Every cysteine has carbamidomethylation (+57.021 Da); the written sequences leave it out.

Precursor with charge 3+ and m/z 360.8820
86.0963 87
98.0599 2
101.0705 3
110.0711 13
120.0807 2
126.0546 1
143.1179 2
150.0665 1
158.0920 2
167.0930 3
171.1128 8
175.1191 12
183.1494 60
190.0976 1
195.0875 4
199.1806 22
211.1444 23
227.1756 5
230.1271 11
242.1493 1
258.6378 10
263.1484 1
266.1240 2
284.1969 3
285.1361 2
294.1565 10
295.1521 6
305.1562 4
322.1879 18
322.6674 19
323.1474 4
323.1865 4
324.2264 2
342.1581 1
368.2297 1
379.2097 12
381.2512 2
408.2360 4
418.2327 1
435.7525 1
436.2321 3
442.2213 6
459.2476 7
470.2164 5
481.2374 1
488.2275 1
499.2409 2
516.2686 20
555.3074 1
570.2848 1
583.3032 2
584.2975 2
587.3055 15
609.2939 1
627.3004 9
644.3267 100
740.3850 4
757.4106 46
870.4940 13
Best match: LPLLGAGHFR [0.99]
PTMs: none | Chemical formula: C51H81N15O11 | Share of listed intensity explained: 93% | Order not shown by the fragments: none
Assignments: y1+ +R (175.1191), y2+ +F (322.1879), y3+ +H (459.2476), y3++ (230.1271), y4+ +G (516.2686), y4++ (258.6378), y5+ +A (587.3055), y5++ (294.1565), y6+ +G (644.3267), y6++ (322.6674), y7+ +L (757.4106), y7++ (379.2097), y8+ +L (870.4940), y8++ (435.7525), y9+++ +P (323.1865), b2+ +LP (211.1444), b3+ +L (324.2264), y1-NH3+ (158.0920), y3-NH3+ (442.2213), y4-NH3+ (499.2409), y5-NH3+ (570.2848), y6-NH3+ (627.3004), y7-NH3+ (740.3850), a2+ (183.1494), internal LG-CO (143.1179), internal GH-CO (167.0930), internal LG (171.1128), internal GH (195.0875), internal LL-CO (199.1806), internal LL (227.1756), internal LGA (242.1493), internal AGH (266.1240), internal LLG (284.1969), internal HF (285.1361), internal GAGH (323.1474), internal GHF (342.1581), internal PLLG (381.2512), Imm-L/I (86.0963), Imm-H (110.0711), Imm-F (120.0807)

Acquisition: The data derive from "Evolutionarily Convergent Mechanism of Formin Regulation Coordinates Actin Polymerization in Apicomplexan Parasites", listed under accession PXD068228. The sample material stems from Toxoplasma gondii ME49. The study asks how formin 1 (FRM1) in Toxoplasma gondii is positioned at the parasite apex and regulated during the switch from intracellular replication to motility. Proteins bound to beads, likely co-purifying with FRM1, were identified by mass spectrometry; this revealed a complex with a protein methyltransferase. Recorded for this sample: strain: ME49; extract: in-gel tryptic digest. The protease here was trypsin. For these measurements the instrument was Orbitrap Eclipse.